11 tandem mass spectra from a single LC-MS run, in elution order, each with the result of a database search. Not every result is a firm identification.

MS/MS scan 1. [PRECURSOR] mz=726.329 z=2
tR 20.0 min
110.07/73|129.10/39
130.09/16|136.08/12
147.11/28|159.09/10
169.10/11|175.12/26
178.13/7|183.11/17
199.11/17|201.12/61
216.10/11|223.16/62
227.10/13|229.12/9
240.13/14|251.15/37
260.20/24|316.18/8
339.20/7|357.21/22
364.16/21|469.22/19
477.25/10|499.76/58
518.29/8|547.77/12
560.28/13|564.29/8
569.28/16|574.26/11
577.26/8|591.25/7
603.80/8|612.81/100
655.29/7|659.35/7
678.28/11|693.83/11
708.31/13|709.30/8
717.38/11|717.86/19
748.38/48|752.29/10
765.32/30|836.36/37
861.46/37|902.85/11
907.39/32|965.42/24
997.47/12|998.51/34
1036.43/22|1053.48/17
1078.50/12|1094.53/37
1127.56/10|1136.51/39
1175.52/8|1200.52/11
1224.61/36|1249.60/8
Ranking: {"LSSQEAASSFGD(-h2o)DR": "toss-up, 45%", "LSSQEAASSFGDD(-h2o)R": "toss-up, 45%"}
The site of the modification is ambiguous.
Identified fragments, assuming the first: y(1) (175.12), y(5) (591.25), y(6) (678.28), y(7) (765.32), y(8) (836.36), y(9) (907.39), y(10) (1036.43), b(2) (201.12), b(2)-H2O (183.11)

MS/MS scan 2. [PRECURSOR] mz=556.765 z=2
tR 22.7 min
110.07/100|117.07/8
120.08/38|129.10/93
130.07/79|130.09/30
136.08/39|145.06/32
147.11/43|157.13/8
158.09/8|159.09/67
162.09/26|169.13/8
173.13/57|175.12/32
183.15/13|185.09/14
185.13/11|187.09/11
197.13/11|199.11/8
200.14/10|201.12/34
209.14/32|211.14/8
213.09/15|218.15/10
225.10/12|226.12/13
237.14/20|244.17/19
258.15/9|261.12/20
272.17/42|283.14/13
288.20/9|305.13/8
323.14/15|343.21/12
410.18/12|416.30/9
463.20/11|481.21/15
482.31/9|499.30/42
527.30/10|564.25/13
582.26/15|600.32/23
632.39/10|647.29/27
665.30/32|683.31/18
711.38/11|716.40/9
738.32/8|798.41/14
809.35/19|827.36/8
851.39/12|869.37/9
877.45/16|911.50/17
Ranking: none found

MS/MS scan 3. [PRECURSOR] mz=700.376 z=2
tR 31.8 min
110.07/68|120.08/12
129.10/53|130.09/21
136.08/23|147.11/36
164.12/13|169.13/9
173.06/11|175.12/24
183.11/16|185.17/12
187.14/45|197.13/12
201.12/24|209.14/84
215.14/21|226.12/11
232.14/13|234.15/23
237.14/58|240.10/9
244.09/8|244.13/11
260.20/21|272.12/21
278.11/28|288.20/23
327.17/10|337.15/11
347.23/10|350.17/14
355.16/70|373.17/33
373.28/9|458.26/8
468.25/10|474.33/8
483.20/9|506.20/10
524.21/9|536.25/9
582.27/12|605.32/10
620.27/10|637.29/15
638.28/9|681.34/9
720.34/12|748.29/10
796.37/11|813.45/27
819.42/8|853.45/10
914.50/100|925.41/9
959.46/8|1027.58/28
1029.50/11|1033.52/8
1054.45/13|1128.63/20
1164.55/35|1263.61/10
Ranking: {"GDVTITND(-h2o)GATILK": "likely, 80%"}
Identified fragments: y(1) (147.11), y(2) (260.20), y(3) (373.28), y(4) (474.33), y(8) (813.45), y(9) (914.50), y(10) (1027.58), y(11) (1128.63), b(2) (173.06), b(3) (272.12), b(4) (373.17), y(1)-H2O (129.10), y(1)-NH3 (130.09), b(4)-H2O (355.16), b(5)-H2O (468.25), a(3) (244.13)

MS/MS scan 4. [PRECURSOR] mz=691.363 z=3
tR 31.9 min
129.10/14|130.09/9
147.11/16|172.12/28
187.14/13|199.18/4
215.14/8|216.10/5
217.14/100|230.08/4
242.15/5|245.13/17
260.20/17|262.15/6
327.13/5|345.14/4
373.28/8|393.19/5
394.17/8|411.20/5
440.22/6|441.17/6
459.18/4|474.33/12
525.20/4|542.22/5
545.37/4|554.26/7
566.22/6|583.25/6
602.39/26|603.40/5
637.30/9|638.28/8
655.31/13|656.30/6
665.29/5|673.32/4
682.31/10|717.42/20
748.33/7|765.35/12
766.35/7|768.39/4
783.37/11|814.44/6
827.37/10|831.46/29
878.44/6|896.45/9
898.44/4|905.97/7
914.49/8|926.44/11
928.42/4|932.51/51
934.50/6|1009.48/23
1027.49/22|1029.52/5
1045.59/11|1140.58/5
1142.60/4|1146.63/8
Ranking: {"MIQDGKGD(-h2o)VTITNDGATILK": "toss-up, 45%", "MIQD(-h2o)GKGDVTITNDGATILK": "toss-up, 40%"}
The site of the modification is ambiguous.
Identified fragments, assuming the first: y(1) (147.11), y(2) (260.20), y(3) (373.28), y(3) 2+ (187.14), y(4) (474.33), y(5) (545.37), y(6) (602.39), y(7) (717.42), y(8) (831.46), y(9) (932.51), y(10) (1045.59), y(11) (1146.63), b(2) (245.13), b(8) (827.37), b(9) (926.44), b(10) (1027.49), b(11) (1140.58), y(1)-H2O (129.10), y(1)-NH3 (130.09), y(8)-NH3 (814.44), y(18)-NH3 2+ (905.97), b(10)-H2O (1009.48), a(2) (217.14), a(9) (898.44), TI internal (215.14), TN internal (216.10), ND internal (230.08), IQ internal (242.15), DGAT internal (345.14)

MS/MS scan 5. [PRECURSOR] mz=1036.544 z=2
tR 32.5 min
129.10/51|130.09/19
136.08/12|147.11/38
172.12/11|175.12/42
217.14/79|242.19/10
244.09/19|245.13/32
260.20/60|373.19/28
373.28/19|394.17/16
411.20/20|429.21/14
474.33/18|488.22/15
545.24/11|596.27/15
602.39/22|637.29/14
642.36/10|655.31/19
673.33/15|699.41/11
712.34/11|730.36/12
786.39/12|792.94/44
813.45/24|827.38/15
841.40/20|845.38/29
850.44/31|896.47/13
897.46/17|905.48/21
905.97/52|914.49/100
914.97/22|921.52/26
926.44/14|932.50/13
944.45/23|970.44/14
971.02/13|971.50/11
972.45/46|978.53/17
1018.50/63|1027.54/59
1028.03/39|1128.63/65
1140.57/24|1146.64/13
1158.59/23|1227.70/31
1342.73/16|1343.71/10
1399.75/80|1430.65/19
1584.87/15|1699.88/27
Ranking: {"MIQDGKGDVTITND(-h2o)GATILK": "very likely, 90%"}
Identified fragments: y(1) (147.11), y(2) (260.20), y(3) (373.28), y(4) (474.33), y(6) (602.39), y(7) (699.41), y(8) (813.45), y(9) (914.49), y(11) (1128.63), y(12) (1227.70), y(13) (1342.73), y(14) (1399.75), y(16) (1584.87), y(16) 2+ (792.94), y(17) (1699.88), y(17) 2+ (850.44), y(19) 2+ (971.02), b(2) (245.13), b(3) (373.19), b(4) (488.22), b(5) (545.24), b(6) (673.33), b(7) (730.36), b(8) (845.38), b(9) (944.45), b(11) (1158.59), y(1)-H2O (129.10), y(1)-NH3 (130.09), y(2)-H2O (242.19), y(9)-NH3 (897.46), y(18)-H2O 2+ (905.48), y(18)-NH3 2+ (905.97), b(7)-H2O (712.34), b(8)-H2O (827.38), b(9)-H2O (926.44), b(11)-H2O (1140.57), b(17)-H2O 2+ (841.40), a(2) (217.14), p-H2O 2+ (1027.54), p-NH3 2+ (1028.03), QD internal (244.09), QDGK internal (429.21)

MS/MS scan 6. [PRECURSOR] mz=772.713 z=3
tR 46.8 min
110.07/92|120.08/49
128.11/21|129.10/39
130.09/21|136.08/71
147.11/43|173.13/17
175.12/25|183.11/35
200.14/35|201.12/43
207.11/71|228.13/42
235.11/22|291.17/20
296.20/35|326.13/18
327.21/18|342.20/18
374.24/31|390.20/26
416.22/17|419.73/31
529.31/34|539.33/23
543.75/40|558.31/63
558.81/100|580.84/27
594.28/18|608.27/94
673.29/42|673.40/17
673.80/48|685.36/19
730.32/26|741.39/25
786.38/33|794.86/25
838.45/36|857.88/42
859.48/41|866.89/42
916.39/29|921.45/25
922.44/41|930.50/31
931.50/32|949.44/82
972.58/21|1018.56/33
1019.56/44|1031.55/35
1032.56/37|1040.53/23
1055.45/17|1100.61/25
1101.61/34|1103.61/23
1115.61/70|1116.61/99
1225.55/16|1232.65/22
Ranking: {"TREGNDLYHE(-h2o)M(ox)IESGVINLK": "long shot, 15%", "TREGNDLYHEM(ox)IES(-h2o)GVINLK": "long shot, 10%", "TREGNDLYHEM(ox)IE(-h2o)SGVINLK": "long shot, 5%"}
The site of the modification is ambiguous.
Identified fragments, assuming the first: y(1) (147.11), y(3) (374.24), y(8) (859.48), y(9) (972.58), b(6) (673.29), b(7) (786.38), b(8) (949.44), b(9) 2+ (543.75), y(1)-H2O (129.10), y(1)-NH3 (130.09), a(8) (921.45), VIN internal (327.21), Imm-H (110.07), Imm-Y (136.08)

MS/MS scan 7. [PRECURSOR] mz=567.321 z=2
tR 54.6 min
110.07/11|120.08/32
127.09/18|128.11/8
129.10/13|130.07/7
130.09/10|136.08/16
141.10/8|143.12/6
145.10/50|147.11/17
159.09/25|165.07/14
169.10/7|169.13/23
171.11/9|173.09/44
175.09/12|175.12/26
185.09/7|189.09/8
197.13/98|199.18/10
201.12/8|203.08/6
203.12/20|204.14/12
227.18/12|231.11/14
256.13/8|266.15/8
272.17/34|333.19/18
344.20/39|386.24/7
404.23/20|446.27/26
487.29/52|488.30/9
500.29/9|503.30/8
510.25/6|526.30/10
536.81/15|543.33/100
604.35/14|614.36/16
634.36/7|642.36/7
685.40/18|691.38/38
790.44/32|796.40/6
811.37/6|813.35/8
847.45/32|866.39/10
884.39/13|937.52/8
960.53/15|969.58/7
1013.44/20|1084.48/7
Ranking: {"(+26)-IGFVGFPSVGK": "very likely, 90%"}
Identified fragments: y(1) (147.11), y(2) (204.14), y(5) (487.29), y(6) (634.36), y(7) (691.38), y(8) (790.44), y(9) (937.52), b(2) (197.13), b(3) (344.20), b(5) (500.29), y(1)-H2O (129.10), y(1)-NH3 (130.09), a(2) (169.13), Imm-F (120.08)

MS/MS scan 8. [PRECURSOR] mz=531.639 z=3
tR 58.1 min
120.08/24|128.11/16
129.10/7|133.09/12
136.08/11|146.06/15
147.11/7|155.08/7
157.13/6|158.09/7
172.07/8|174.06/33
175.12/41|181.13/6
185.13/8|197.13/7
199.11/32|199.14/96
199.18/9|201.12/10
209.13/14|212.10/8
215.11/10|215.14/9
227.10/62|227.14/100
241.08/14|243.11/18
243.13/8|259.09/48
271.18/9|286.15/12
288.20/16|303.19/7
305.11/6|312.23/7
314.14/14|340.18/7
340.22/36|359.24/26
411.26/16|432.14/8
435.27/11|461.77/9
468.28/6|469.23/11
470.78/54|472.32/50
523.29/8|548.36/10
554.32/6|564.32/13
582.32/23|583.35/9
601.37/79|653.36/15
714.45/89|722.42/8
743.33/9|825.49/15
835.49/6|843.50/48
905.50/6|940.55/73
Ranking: {"(ac)-ALIAGGGAPEIELALR": "very likely, 85%"}
Identified fragments: y(1) (175.12), y(2) (288.20), y(3) (359.24), y(4) (472.32), y(5) (601.37), y(6) (714.45), y(7) (843.50), y(8) (940.55), y(8) 2+ (470.78), b(2) (227.14), b(3) (340.22), b(4) (411.26), b(5) (468.28), b(7) (582.32), b(8) (653.36), y(1)-NH3 (158.09), y(2)-NH3 (271.18), y(7)-H2O (825.49), y(8)-H2O 2+ (461.77), b(2)-H2O (209.13), b(7)-H2O (564.32), a(2) (199.14), a(3) (312.23), IA-CO internal (157.13), GGG internal (172.07), IA internal (185.13), PE-CO internal (199.11), EI-CO internal (215.14), PE internal (227.10), AGGG internal (243.11), EI internal (243.13), PEI internal (340.18), PEIE internal (469.23)

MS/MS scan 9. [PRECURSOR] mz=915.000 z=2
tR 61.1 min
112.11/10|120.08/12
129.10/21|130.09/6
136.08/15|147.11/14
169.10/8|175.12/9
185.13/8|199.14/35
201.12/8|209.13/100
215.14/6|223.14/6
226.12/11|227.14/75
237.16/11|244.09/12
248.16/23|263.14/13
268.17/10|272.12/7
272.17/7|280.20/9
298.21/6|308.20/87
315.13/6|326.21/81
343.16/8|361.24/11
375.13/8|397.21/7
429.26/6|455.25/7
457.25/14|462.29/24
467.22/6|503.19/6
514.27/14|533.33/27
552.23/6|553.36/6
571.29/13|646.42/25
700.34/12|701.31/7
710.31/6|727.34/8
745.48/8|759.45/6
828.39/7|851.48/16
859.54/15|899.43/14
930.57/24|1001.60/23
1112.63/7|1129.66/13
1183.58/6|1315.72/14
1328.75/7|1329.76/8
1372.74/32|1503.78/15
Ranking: {"(+26)-ISVMGGEQAANVLATITK": "very likely, 90%"}
Identified fragments: y(1) (147.11), y(2) (248.16), y(3) (361.24), y(4) (462.29), y(5) (533.33), y(6) (646.42), y(7) (745.48), y(9) (930.57), y(10) (1001.60), y(11) (1129.66), y(13) (1315.72), y(14) (1372.74), y(15) (1503.78), b(2) (227.14), b(3) (326.21), b(4) (457.25), b(5) (514.27), b(6) (571.29), b(7) (700.34), b(8) (828.39), b(9) (899.43), b(12) (1183.58), y(1)-H2O (129.10), y(1)-NH3 (130.09), y(11)-NH3 (1112.63), b(2)-H2O (209.13), b(3)-H2O (308.20), a(1) (112.11), a(2) (199.14), a(3) (298.21), a(4) (429.26), LA internal (185.13), TI internal (215.14), GGE internal (244.09), GEQ internal (315.13), MGGE internal (375.13)

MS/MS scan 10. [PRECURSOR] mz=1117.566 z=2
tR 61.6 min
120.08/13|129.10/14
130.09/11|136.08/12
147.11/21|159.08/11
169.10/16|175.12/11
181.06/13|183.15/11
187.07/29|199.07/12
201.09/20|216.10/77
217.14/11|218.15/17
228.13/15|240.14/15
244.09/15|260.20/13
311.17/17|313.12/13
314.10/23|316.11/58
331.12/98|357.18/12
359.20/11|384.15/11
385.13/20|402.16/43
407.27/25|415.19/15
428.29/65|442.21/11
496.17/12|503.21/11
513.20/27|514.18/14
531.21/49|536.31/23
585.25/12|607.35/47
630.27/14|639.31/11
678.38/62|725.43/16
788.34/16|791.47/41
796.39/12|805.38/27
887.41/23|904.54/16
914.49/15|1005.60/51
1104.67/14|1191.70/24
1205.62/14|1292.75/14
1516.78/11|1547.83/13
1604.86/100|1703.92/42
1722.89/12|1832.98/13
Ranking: {"SQDAEVGD(-h2o)GTTSVTLLAAEFLK": "toss-up, 55%", "SQDAEVGDGT(-h2o)TSVTLLAAEFLK": "long shot, 30%"}
The site of the modification is ambiguous.
Identified fragments, assuming the first: y(1) (147.11), y(2) (260.20), y(3) (407.27), y(4) (536.31), y(5) (607.35), y(6) (678.38), y(7) (791.47), y(8) (904.54), y(9) (1005.60), y(10) (1104.67), y(11) (1191.70), y(12) (1292.75), y(15) (1547.83), y(16) (1604.86), y(17) (1703.92), y(18) (1832.98), b(2) (216.10), b(3) (331.12), b(4) (402.16), b(5) (531.21), b(6) (630.27), y(1)-H2O (129.10), y(1)-NH3 (130.09), b(2)-NH3 (199.07), b(3)-H2O (313.12), b(3)-NH3 (314.10), b(4)-H2O (384.15), b(5)-H2O (513.20), b(5)-NH3 (514.18), a(5) (503.21), GT internal (159.08), DA internal (187.07), AE internal (201.09), QD internal (244.09), DAE internal (316.11), AEVG internal (357.18), DAEV internal (415.19), Imm-F (120.08)

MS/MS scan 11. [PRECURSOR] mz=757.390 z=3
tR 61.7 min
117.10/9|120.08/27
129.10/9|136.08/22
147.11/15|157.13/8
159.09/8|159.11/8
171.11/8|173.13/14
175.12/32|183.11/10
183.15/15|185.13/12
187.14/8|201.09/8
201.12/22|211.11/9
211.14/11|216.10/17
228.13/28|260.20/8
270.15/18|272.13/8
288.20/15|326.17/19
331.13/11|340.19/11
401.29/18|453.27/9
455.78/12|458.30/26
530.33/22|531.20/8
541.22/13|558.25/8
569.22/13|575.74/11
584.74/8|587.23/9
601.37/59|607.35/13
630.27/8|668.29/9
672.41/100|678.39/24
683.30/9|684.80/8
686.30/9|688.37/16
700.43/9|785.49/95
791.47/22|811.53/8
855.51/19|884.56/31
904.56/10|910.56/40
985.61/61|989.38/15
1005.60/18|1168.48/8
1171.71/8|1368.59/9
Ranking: {"VQDDEVGD(-h2o)GTTSVTVLAAELLR": "toss-up, 40%", "VQDDEVGDGT(-h2o)TSVTVLAAELLR": "long shot, 20%", "VQDDEVGDGTT(-h2o)SVTVLAAELLR": "long shot, 20%"}
The site of the modification is ambiguous.
Identified fragments, assuming the first: y(1) (175.12), y(2) (288.20), y(3) (401.29), y(4) (530.33), y(5) (601.37), y(6) (672.41), y(7) (785.49), y(8) (884.56), y(9) (985.61), y(11) (1171.71), b(2) (228.13), b(5) (587.23), b(6) (686.30), b(2)-NH3 (211.11), b(5)-H2O (569.22), b(6)-H2O (668.29), b(12)-H2O (1168.48), b(14)-H2O (1368.59), LA-CO internal (157.13), VT-CO internal (173.13), VT-H2O internal (183.11), LA internal (185.13), AE internal (201.09), VT internal (201.12), AAE internal (272.13)

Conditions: organism=Homo sapiens. HEK293T cells stably expressing NME4 fused to an SFB triple tag or to TurboID were used. Interacting proteins were identified by tandem affinity purification-MS or by proximity biotinylation-MS, with two runs each. Sample details: strain: HEK293T; material: cells; treatment: bait: NME4. Cleavage enzyme: trypsin. Precursors were fragmented using HCD; instrument: Q Exactive HF.